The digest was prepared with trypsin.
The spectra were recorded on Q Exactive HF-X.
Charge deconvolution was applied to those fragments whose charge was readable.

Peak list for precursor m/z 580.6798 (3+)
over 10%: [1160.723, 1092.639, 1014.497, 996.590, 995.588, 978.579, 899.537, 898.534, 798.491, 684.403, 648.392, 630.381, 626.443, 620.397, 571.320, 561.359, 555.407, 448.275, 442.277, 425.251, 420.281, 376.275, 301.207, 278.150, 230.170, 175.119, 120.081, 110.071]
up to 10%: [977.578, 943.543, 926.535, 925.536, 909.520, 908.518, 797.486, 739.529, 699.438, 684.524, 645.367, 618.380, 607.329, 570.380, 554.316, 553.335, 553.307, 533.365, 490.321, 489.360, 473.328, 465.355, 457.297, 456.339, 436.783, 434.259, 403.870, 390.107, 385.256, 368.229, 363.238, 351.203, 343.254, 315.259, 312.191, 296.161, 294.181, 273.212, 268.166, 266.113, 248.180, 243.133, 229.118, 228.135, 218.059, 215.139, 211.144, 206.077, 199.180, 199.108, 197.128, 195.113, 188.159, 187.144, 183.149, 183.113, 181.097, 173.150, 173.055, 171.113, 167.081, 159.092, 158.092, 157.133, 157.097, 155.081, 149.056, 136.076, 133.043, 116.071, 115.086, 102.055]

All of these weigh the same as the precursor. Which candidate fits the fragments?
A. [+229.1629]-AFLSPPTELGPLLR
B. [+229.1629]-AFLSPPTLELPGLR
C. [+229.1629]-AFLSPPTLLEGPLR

C
Number of matched b and y ions: 10 for A, 12 for B and 14 for C.

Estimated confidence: 99%
Marked peaks: imm(E) (102.055); imm(F) (120.081); int GP (155.081); y1-NH3 (158.092); int PT-CO (171.113); y1 (175.119); int PT-H2O (181.097); int PL-CO (183.149); int TL-CO (187.144); int PP (195.113); int TL-H2O (197.128); int PT (199.108); int PL (211.144); int TL (215.139); whole tag (230.170); int LE (243.133); int GPL (268.166); a1 (273.212); int PPT-H2O (278.150); int PTL-H2O (294.181); int PPT (296.161); b1 (301.207); int PTL (312.191); y3-NH3 (368.229); y3 (385.256); a2 (420.281); y4-NH3 (425.251); y4 (442.277); b2 (448.275); a3 (533.365); y5-H2O (553.307); int PTLLE (554.316); b3 (561.359); y5 (571.320); a4 (620.397); b4-H2O (630.381); b4 (648.392); y6 (684.403); y7 (797.486); y8 (898.534); y8 M+1 (899.537); b7-H2O (925.536); b7 (943.543); y9-H2O (977.578); y9 (995.588); y9 M+1 (996.590); y10 (1092.639)